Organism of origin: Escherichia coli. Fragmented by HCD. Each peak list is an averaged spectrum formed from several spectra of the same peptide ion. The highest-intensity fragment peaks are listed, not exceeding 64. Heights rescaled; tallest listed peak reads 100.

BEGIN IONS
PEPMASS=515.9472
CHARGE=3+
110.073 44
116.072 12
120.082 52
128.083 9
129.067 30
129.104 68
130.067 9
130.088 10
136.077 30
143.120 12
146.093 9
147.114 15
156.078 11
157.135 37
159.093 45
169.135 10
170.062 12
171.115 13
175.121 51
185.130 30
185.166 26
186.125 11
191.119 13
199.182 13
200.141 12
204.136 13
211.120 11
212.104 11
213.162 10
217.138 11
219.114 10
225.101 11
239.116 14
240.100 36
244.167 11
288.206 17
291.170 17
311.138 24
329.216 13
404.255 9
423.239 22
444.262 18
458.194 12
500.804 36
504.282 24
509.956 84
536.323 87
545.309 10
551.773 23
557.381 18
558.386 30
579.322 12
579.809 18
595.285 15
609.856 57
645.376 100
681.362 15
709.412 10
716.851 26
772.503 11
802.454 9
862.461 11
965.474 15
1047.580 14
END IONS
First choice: IAWQGKTDELLSGK (almost certain, 99%)
Mods: none
Elemental formula: C69H112N18O22
Calculated mass: 1544.8199 Da
Matched intensity: 28%
Cleavages seen: 7 of 13
Ions assigned: y1+ = 147.11; y2+ = 204.14; y3+ = 291.17; y4+ = 404.26; y8+ = 862.46; y10+ = 1047.58; y12++ = 681.36; b2+ = 185.13; y1-H2O+ = 129.10; y1-NH3+ = 130.09; y2-H2O+ = 186.13; y11-H2O++ = 579.32; y11-NH3++ = 579.81; a2+ = 157.14; prec-H2O+++ = 509.96; imm W = 159.09